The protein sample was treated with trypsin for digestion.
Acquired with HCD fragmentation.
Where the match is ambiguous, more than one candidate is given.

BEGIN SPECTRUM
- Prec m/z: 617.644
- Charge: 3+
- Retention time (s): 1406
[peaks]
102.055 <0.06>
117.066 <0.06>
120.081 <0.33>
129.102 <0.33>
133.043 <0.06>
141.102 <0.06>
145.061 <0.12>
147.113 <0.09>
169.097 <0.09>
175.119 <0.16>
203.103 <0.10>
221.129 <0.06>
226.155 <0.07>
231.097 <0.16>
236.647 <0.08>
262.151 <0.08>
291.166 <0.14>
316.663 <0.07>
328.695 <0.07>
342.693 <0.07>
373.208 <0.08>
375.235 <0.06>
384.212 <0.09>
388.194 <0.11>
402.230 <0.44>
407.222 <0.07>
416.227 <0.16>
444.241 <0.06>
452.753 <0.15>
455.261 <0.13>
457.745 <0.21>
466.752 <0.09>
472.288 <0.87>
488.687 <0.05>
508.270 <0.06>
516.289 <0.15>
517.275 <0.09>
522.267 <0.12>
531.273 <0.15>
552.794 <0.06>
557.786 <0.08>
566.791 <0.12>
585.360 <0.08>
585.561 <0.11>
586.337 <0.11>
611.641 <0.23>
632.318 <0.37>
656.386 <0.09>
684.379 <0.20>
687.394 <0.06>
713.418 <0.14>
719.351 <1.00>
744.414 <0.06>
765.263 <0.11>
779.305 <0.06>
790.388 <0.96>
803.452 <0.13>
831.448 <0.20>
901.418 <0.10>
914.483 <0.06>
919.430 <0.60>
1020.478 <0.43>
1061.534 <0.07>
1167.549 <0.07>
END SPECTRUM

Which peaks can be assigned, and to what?
y1	175.119
y2	262.151
y3	375.235
y4	472.288
y4(2+)	236.647
y5	632.318
y5(2+)	316.663
y6	719.351
y7	790.388
y8	919.430
y9	1020.478
y10	1167.549
b2	145.061
b4	388.194
b5	516.289
b7	684.379
b7(2+)	342.693
b8	831.448
b8(2+)	416.227
b9(2+)	466.752
b10	1061.534
b10(2+)	531.273
b11(2+)	566.791
y4-NH3	455.261
y8-H2O	901.418
b8-H2O(2+)	407.222
b9-H2O	914.483
b9-H2O(2+)	457.745
b10-H2O(2+)	522.267
b11-H2O(2+)	557.786
a2	117.066
a7	656.386
a8	803.452
precursor-H2O(3+)	611.641
internal-PA-CO	141.102
internal-PA	169.097
internal-TE-CO	203.103
internal-KP	226.155
internal-TE	231.097
imm. E	102.055
imm. F	120.081
imm. C(cam)	133.043

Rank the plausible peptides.
- SGSRKPAFTEASC[+57.0215]PLSR (secure)

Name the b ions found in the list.
b2, b4, b5, b7, b8, b9, b10 and b11.